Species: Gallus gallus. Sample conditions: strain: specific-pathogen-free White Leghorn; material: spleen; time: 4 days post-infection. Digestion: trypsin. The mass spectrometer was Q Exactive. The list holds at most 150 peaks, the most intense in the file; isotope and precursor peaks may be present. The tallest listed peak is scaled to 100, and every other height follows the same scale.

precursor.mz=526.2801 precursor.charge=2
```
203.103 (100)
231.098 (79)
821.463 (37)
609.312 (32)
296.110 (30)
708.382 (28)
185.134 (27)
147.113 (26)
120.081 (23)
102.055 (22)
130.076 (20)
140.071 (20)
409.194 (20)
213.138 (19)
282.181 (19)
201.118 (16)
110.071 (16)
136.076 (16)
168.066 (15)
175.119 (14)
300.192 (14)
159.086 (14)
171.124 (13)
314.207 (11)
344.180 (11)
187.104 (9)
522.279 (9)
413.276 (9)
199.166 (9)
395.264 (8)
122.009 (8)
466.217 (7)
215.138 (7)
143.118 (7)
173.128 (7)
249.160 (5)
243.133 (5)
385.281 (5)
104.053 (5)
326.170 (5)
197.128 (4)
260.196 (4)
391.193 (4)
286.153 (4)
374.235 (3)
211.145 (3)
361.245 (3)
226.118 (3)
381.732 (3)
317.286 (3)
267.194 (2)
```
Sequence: TELVSLLC[+45.9877]K
ID confidence: 99%
PTMs: methylthio (MMTS) blocking on C8
Calculated monoisotopic mass: 1050.5453 Da
Matched intensity: 59%
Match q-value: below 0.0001
Precursor neutral mass: 1050.546 Da
Identified fragments:
  147.113 y_1
  296.110 y_2
  409.194 y_3
  522.279 y_4
  609.312 y_5
  708.382 y_6
  821.463 y_7
  231.098 b_2
  344.180 b_3
  326.170 b_3-18
  203.103 a_2
  215.138 int. EL-28
  243.133 int. EL
  282.181 int. LVS-18
  300.192 int. LVS
  314.207 int. SLL
  413.276 int. LVSL
  102.055 immonium E